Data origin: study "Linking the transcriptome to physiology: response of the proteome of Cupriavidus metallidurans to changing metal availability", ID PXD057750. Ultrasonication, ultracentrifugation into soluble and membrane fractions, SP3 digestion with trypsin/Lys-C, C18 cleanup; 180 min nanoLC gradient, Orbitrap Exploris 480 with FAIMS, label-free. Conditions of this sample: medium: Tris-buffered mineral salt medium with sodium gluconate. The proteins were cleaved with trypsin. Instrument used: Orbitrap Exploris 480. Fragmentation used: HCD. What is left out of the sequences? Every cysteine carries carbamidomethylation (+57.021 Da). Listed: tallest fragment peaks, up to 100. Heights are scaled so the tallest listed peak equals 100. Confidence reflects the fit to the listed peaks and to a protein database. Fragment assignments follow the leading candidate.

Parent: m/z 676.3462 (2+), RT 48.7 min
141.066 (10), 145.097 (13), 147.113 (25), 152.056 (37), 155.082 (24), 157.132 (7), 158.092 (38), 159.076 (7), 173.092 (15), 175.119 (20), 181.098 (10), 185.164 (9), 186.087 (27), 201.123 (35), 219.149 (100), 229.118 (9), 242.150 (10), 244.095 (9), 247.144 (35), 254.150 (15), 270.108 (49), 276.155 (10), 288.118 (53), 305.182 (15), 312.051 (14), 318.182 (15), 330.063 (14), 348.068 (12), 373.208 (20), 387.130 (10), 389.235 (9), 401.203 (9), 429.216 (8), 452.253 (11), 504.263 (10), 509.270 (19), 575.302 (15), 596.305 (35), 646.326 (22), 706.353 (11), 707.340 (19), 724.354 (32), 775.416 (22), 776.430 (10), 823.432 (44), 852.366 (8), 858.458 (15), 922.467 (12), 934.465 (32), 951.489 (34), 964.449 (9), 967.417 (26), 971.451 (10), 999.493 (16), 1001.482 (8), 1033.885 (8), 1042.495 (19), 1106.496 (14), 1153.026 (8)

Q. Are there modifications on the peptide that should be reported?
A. No.

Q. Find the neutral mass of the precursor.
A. The m/z less the proton mass (1.00728), all multiplied by 2, is 1350.678 Da.

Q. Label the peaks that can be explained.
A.
y1: 147.113
y3: 305.182
y4: 452.253
y5: 509.270
y6: 596.305
y7: 724.354
y8: 823.432
y9: 951.489
b2: 173.092
b3: 288.118
b4: 401.203
y7-H2O: 706.353
y7-NH3: 707.340
y9-NH3: 934.465
b2-H2O: 155.082
b3-H2O: 270.108
a2: 145.097
a4: 373.208

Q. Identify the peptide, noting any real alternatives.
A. ATDIQVQSGFGTK (99%)

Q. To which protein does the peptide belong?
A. DUF2782 domain-containing protein (Rmet_2626, Q1LK23), residues 99 to 111.

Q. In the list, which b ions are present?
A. b2, b3 and b4.